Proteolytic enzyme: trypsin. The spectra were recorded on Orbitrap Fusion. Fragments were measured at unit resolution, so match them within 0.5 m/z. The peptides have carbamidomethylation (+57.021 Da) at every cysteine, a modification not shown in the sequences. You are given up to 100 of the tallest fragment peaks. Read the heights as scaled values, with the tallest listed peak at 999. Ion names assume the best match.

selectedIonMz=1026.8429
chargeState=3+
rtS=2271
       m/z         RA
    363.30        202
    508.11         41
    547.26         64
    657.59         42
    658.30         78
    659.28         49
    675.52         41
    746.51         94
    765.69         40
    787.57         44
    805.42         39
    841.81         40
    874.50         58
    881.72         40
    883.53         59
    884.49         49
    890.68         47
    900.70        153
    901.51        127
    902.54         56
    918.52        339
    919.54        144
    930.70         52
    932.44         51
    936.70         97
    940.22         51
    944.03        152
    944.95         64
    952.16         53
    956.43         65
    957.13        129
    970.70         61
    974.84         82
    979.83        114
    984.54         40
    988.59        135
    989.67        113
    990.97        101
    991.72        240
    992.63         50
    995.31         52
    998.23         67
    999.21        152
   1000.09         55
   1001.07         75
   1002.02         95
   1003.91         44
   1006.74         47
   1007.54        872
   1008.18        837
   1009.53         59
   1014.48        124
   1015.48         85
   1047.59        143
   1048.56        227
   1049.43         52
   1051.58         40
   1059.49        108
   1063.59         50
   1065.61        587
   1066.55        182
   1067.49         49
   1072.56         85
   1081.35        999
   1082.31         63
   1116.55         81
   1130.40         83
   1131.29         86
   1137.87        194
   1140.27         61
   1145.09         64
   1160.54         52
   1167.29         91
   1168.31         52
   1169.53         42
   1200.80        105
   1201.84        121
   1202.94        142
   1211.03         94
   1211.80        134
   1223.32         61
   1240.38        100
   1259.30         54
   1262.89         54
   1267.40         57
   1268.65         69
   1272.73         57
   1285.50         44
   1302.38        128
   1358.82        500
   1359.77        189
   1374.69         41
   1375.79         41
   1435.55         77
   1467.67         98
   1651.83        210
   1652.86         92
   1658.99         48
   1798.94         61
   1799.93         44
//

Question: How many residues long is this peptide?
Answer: 28 residues in total.

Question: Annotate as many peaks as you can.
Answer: 363.30 (y3 +SEK), 547.26 (y5 +AI), 675.52 (y6 +Q), 746.51 (y7 +A), 874.50 (y8 +Q), 988.59 (y9 +N), 1059.49 (y10 +A), 1130.40 (y11 +A), 1374.69 (y13 +IM), 1007.54 (y19++), 1081.35 (y20++ +F), 1137.87 (y21++ +L), 1211.03 (y22++ +F), 658.30 (b6), 805.42 (b7 +F), 918.52 (b8 +L), 1065.61 (b9 +F), 974.84 (b17++), 1167.29 (b21++), 1202.94 (b22++ +A), 1302.38 (b24++ +QA), 1358.82 (b25++ +I), 1047.59 (b9-H2O), 1048.56 (b9-NH3), 900.70 (b16-H2O++ or b8-H2O), 919.54 (b8 isotope), 1049.43 (b9-NH3 isotope), 1066.55 (b9 isotope), 1375.79 (y13 isotope)

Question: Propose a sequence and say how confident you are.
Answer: TNAEEIFLFPNNSNIIMAANQAQAISEK 99%

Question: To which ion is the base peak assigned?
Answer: At m/z 1081.35: y20++, corresponding to the last 20 residues (FPNNSNIIMAANQAQAISEK), charge 2+.

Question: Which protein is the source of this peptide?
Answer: Dihydroxyacetone kinase (B2M23_10075, A0AAC9QUE5), residues 368 to 395 (other genes whose proteins hold it: 2).

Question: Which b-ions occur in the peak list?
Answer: b6, b7, b8, b9, b17, b21, b22, b24 and b25.

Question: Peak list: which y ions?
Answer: y3, y5, y6, y7, y8, y9, y10, y11, y13, y19, y20, y21 and y22.